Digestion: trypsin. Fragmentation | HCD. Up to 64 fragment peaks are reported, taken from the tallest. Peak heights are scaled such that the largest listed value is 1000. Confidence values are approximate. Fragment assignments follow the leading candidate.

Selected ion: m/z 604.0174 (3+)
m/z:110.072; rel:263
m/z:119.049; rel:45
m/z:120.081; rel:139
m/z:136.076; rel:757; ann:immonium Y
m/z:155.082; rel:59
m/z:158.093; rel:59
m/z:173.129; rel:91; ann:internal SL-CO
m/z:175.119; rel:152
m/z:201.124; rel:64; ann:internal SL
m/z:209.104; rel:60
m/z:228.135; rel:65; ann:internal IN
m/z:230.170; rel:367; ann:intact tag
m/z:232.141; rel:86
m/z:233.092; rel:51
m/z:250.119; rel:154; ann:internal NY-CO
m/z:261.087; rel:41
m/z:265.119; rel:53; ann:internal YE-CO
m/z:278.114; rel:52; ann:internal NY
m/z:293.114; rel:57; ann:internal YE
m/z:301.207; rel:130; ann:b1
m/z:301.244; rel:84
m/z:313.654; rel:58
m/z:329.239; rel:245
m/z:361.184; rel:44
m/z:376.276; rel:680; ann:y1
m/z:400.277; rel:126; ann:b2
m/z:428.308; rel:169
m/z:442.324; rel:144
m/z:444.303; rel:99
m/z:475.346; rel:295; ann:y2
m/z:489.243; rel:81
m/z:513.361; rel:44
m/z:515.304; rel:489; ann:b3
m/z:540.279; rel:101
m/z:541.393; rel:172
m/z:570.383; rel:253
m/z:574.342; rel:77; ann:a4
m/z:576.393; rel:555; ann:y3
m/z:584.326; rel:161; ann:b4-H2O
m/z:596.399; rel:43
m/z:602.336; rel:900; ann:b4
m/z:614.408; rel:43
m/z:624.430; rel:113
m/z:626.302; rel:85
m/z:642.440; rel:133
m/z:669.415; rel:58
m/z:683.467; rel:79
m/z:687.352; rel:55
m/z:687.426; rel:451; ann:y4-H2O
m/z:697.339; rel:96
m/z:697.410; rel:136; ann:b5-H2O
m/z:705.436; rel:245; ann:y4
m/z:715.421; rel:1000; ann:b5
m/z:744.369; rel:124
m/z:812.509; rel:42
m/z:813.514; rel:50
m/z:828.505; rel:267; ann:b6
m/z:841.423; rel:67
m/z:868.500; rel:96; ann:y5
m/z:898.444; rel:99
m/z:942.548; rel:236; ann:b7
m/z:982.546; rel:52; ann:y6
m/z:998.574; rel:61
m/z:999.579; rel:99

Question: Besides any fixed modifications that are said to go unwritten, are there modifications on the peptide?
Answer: Yes, modified as follows: a TMT 6/10/11-plex tag on the N-terminus and a TMT 6/10/11-plex tag on K12.

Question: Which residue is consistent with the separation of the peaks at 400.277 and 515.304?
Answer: The spacing comes out at 115.027. That corresponds to aspartate (D), residue mass 115.027.

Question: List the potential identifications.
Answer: [TMT6plex]-AVDSLINYETVK[TMT6plex]
Certainty: confident
Other possibilities: none in contention

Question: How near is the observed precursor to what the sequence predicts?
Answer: The calculated m/z equals 604.0169; accordingly, the error equals +0.8 ppm.